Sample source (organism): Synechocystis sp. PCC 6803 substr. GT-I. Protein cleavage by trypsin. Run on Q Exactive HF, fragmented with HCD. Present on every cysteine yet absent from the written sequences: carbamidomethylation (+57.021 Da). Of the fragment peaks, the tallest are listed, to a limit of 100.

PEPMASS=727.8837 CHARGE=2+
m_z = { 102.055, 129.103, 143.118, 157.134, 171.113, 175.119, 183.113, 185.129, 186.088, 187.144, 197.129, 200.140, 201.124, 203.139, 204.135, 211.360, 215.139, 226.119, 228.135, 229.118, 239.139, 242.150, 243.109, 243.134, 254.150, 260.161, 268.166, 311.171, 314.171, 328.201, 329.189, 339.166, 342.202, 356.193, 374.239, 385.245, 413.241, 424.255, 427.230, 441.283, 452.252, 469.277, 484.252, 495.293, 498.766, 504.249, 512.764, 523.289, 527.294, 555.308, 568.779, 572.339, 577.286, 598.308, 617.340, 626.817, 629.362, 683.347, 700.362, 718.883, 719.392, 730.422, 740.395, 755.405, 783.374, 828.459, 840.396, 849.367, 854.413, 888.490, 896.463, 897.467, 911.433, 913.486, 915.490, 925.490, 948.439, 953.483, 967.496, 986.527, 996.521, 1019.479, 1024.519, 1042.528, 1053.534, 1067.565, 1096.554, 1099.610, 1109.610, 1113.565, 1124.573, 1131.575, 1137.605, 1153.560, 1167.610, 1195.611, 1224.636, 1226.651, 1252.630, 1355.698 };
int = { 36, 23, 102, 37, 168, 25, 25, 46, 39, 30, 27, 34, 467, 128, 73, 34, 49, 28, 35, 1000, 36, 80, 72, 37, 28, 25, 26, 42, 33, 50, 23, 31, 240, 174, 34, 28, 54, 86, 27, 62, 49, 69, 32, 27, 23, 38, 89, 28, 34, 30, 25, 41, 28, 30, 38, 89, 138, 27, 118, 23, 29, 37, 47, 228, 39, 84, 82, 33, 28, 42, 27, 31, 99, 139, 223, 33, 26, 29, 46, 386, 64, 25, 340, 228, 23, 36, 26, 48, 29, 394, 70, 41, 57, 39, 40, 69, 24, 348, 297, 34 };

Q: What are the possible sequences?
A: VELAT[Formyl]GRPGTNAGLA (very likely, 90%)

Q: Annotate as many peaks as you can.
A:
m/z 102.055: imm. E
m/z 143.118: GL-CO internal
m/z 171.113: GL internal
m/z 185.129: y2-H2O
m/z 186.088: NA internal
m/z 201.124: a2
m/z 203.139: y2
m/z 215.139: EL-CO internal
m/z 229.118: b2
m/z 242.150: y3-H2O
m/z 243.109: NAG internal
m/z 243.134: EL internal
m/z 260.161: y3
m/z 314.171: ELA internal
m/z 342.202: b3
m/z 356.193: NAGL internal
m/z 385.245: a4
m/z 413.241: b4
m/z 512.764: y11-H2O(2+)
m/z 598.308: b12(2+)
m/z 626.817: b13(2+)
m/z 700.362: y8
m/z 718.883: prec-H2O(2+)
m/z 755.405: b7
m/z 896.463: y10-NH3
m/z 913.486: y10
m/z 1024.519: y11-H2O
m/z 1042.528: y11
m/z 1113.565: y12
m/z 1124.573: b11
m/z 1167.610: a12
m/z 1195.611: b12
m/z 1224.636: a13
m/z 1226.651: y13
m/z 1252.630: b13
m/z 1355.698: y14

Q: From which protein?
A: Phycobilisome 7.8 kDa linker polypeptide, allophycocyanin-associated, core (apcC, Q01950), residues 53 to 67.

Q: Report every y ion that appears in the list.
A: y2, y3, y8, y10, y11, y12, y13 and y14.